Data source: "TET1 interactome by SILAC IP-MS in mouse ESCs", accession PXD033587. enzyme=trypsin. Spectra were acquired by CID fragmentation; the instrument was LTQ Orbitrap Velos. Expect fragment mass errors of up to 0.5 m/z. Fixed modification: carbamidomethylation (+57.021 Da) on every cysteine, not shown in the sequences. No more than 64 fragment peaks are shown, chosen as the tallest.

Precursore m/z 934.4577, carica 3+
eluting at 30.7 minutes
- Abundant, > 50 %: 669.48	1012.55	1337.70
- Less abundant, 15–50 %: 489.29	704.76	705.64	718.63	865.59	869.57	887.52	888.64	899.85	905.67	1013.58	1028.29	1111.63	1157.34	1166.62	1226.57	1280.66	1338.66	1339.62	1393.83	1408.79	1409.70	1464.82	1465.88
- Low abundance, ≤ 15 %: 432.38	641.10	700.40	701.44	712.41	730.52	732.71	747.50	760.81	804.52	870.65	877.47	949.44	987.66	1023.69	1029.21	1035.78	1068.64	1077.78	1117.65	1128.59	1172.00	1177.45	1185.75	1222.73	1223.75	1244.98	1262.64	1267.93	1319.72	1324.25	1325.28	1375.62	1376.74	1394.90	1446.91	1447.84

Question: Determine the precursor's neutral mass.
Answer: That works out to 2800.351 Da: (m/z − 1.00728) × 3.

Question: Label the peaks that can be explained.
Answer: 669.48 -> y11(2+), 1337.70 -> y11, 1012.55 -> y8, 1028.29 -> y18(2+), 1338.66 -> y11 M+1, 1464.82 -> b14, 1408.79 -> y12, 704.76 -> y12(2+), 887.52 -> b9-H2O, 1465.88 -> b14 M+1, 1111.63 -> y9, 1409.70 -> y12 M+1, 1280.66 -> b12 or y23(2+), 489.29 -> y4, 905.67 -> b9, 865.59 -> y7, 1157.34 -> b21(2+), 1393.83 -> b13, 1013.58 -> y8 M+1, 1324.25 -> b24(2+), 1394.90 -> b13 M+1, 1117.65 -> b11, 747.50 -> b7, 641.10 -> b12(2+), 1172.00 -> y21(2+), 1185.75 -> b22(2+), 804.52 -> b8, 432.38 -> y3 or a4, 1077.78 -> y19(2+), 700.40 -> y6-H2O, 1319.72 -> y11-H2O

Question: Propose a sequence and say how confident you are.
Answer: QLAFSTVGTPDYIAPEVFM(ox)QTGYNK(+8)
Estimated confidence: near certain

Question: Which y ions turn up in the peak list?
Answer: y4, y7, y8, y9, y11, y12, y18, y19 and y21.

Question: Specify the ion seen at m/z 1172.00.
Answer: m/z 1172.00 corresponds to y21(2+), i.e. the last 21 residues (STVGTPDYIAPEVFMQTGYNK), charge 2+.

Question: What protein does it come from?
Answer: Serine/threonine-protein kinase 38 (Stk38, Q91VJ4), residues 277 to 301.